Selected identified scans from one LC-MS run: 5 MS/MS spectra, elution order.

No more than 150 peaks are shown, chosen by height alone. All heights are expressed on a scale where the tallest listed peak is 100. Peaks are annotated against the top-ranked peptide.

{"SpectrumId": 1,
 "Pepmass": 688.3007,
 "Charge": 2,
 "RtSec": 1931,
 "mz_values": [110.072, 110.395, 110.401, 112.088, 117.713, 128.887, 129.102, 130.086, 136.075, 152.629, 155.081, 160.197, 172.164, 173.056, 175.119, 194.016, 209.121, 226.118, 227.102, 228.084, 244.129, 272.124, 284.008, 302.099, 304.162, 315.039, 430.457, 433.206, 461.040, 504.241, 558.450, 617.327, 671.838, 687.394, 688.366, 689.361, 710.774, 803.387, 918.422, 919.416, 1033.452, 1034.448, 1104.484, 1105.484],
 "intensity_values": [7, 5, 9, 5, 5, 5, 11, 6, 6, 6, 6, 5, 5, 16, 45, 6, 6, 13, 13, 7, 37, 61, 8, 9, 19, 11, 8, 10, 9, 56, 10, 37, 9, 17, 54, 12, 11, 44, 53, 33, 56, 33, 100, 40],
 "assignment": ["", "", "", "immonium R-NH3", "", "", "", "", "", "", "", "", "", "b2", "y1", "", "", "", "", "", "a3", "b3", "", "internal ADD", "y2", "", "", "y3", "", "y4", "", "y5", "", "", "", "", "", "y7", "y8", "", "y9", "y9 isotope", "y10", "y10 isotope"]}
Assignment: N[+0.9840]GVADDDALAEER
Match confidence: 99%
Other contenders: none in contention
Modified residues: deamidation on N1
Intensity explained: 67%

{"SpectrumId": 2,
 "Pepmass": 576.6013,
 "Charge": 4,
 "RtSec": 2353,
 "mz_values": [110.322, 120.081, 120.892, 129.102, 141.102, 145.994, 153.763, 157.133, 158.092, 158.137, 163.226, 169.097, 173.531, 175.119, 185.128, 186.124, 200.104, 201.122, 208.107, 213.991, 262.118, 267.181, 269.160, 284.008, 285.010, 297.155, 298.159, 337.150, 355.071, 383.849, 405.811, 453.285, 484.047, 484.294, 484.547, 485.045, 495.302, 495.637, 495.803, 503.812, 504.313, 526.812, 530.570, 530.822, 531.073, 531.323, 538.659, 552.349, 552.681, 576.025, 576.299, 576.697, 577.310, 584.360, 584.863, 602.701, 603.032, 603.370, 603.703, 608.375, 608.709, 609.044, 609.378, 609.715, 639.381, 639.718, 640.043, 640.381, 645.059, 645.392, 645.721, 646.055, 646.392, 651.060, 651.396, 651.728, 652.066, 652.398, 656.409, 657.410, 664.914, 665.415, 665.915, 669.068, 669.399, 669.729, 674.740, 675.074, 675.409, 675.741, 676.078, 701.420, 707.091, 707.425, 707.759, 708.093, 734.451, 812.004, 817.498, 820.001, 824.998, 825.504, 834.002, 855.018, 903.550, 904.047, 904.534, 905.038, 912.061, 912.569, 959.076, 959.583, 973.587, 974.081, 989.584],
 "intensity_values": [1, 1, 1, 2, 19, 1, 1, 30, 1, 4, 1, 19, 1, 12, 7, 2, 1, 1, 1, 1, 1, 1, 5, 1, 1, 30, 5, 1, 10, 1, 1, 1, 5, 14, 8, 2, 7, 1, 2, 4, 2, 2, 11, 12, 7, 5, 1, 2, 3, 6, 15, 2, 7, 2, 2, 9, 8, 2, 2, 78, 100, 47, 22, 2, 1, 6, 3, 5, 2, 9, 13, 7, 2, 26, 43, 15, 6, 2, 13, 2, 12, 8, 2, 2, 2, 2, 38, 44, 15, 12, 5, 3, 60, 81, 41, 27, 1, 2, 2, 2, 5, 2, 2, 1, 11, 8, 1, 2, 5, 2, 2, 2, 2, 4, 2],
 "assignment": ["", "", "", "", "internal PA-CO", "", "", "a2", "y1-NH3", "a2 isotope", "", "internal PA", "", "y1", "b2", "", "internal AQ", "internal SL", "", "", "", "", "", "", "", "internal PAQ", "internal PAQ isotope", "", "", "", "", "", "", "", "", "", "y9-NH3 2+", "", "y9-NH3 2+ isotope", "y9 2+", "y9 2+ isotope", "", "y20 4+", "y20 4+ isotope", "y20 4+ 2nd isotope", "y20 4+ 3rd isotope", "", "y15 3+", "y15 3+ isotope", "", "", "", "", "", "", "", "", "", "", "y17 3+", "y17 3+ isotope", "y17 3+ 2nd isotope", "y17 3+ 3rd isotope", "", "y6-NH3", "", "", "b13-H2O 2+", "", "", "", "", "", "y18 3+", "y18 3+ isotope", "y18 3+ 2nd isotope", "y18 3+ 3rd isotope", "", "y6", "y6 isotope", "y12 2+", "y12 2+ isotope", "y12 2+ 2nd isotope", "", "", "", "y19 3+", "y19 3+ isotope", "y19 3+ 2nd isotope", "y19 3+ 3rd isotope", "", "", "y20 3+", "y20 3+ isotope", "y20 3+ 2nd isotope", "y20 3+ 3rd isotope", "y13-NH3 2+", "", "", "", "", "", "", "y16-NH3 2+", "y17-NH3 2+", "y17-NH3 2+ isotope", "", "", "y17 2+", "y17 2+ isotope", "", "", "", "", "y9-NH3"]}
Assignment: ALPAQPAGLRPPKPPRPASLLR
Match confidence: 90%
Other contenders: none in contention
Modified residues: none
Intensity explained: 81%

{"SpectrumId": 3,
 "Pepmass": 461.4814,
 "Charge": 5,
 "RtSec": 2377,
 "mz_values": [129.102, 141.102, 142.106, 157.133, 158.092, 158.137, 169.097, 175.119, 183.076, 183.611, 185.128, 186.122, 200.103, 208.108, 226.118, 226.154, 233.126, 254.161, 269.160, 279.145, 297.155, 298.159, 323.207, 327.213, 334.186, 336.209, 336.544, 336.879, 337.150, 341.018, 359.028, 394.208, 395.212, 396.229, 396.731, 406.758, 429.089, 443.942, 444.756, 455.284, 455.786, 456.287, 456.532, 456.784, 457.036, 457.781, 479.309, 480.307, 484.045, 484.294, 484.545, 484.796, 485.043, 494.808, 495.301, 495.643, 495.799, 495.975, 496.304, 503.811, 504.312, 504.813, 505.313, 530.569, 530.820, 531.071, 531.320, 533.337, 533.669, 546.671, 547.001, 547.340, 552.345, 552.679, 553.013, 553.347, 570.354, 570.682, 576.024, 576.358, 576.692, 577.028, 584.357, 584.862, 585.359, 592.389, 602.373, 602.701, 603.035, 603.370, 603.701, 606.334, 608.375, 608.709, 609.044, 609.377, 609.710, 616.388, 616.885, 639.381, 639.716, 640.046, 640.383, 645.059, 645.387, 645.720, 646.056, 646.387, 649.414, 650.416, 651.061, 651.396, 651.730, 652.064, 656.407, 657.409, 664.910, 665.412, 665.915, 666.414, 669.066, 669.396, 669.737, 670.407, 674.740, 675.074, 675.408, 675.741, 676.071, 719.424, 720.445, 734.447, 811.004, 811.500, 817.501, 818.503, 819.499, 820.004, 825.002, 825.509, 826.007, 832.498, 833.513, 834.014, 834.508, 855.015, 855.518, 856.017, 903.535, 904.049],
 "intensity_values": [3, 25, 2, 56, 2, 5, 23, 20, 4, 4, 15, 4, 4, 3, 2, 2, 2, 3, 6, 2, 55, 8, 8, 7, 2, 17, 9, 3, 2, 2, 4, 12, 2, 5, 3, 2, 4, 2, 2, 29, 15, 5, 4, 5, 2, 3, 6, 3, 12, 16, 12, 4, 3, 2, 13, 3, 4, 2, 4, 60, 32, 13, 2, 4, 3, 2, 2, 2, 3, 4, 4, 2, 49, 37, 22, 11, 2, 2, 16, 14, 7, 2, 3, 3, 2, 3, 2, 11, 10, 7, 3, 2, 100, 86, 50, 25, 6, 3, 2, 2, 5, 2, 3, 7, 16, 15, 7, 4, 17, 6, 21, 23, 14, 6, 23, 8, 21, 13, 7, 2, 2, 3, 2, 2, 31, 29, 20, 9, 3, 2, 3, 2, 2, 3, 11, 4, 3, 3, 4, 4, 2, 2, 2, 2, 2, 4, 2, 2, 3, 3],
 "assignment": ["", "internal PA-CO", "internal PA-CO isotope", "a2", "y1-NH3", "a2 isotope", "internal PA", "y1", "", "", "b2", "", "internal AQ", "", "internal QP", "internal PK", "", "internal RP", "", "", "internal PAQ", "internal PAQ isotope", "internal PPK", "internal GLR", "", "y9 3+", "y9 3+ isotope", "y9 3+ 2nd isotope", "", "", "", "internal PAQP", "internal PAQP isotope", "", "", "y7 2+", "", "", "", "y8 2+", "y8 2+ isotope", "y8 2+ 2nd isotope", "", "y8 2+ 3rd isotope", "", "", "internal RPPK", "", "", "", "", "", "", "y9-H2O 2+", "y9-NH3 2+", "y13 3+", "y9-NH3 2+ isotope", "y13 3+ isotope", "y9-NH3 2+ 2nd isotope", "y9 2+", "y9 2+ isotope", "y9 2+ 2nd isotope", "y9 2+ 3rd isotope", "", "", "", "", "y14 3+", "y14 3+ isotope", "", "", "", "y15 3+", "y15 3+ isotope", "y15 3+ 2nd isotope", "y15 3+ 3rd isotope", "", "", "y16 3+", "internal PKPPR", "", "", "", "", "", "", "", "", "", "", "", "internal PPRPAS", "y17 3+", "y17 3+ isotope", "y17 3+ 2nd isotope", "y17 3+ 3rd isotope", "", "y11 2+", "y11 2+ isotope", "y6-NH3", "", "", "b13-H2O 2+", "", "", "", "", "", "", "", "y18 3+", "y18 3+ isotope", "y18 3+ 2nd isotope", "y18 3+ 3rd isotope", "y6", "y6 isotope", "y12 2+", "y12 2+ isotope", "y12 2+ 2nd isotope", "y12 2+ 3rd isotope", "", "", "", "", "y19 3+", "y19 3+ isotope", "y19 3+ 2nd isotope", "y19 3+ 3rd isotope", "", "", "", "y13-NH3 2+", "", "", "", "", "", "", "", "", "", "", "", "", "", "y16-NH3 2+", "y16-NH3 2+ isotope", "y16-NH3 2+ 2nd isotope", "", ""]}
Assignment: ALPAQPAGLRPPKPPRPASLLR
Match confidence: 99%
Other contenders: none in contention
Modified residues: none
Intensity explained: 77%

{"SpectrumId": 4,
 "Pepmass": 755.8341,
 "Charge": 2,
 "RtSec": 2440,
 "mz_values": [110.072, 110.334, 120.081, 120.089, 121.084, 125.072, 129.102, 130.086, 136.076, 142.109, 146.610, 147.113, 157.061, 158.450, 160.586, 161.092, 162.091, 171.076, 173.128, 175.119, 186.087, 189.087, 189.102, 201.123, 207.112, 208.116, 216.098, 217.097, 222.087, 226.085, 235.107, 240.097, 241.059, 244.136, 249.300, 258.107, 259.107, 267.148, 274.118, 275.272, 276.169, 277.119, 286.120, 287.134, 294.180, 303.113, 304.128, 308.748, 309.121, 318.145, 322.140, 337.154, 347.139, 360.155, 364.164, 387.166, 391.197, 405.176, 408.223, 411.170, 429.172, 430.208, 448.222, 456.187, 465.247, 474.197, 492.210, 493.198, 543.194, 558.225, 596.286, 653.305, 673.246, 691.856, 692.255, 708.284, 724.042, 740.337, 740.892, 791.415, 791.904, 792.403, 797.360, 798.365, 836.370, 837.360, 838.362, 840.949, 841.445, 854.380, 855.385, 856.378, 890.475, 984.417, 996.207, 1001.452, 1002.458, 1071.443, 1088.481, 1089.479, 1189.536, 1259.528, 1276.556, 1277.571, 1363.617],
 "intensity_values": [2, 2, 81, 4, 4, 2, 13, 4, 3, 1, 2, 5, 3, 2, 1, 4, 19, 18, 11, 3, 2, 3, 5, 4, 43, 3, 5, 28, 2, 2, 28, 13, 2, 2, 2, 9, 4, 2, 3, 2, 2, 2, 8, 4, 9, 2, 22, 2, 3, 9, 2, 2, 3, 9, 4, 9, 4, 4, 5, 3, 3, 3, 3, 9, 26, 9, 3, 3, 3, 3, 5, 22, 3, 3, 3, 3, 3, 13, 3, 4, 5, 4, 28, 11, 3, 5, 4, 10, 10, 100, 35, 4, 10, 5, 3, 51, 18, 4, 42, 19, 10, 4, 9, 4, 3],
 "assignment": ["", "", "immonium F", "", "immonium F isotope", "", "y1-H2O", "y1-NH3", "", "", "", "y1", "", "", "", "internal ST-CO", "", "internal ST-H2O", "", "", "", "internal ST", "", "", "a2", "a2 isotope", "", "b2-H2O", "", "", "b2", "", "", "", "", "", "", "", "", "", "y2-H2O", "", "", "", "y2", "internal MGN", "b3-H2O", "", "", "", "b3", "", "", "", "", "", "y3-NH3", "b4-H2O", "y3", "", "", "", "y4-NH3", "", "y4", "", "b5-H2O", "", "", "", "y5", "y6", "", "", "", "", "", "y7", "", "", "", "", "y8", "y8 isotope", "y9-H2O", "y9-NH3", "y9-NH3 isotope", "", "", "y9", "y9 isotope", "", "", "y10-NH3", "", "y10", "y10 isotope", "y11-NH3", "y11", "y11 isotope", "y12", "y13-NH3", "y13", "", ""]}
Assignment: FSSTSFGGSGMGNFK
Match confidence: 99%
Other contenders: none in contention
Modified residues: none
Intensity explained: 72%

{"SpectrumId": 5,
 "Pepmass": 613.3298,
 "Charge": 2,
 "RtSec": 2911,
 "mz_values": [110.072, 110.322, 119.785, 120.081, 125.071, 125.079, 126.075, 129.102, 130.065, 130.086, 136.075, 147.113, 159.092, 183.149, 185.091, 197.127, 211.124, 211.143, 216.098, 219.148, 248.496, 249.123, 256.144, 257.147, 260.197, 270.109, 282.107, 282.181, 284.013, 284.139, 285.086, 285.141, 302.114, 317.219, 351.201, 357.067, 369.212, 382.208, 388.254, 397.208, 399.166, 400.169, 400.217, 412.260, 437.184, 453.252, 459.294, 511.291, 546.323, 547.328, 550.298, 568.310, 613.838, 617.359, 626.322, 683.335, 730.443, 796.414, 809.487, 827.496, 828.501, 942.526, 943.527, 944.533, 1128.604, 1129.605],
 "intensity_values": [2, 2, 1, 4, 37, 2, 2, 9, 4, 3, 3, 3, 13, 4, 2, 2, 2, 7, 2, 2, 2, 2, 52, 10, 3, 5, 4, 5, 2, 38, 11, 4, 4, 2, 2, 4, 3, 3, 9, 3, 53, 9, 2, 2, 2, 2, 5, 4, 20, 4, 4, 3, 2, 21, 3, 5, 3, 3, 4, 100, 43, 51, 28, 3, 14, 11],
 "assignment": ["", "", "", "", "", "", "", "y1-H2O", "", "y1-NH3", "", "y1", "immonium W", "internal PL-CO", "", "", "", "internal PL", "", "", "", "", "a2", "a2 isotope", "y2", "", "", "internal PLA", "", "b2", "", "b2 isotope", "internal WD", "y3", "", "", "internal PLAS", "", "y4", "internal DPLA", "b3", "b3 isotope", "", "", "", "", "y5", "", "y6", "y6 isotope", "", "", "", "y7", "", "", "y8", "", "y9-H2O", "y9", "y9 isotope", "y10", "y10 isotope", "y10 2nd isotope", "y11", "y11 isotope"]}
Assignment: PWDPLASAAGLK
Match confidence: 99%
Other contenders: none in contention
Modified residues: none
Intensity explained: 80%

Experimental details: Taxonomy: Homo sapiens. Note that fragmentation was by HCD.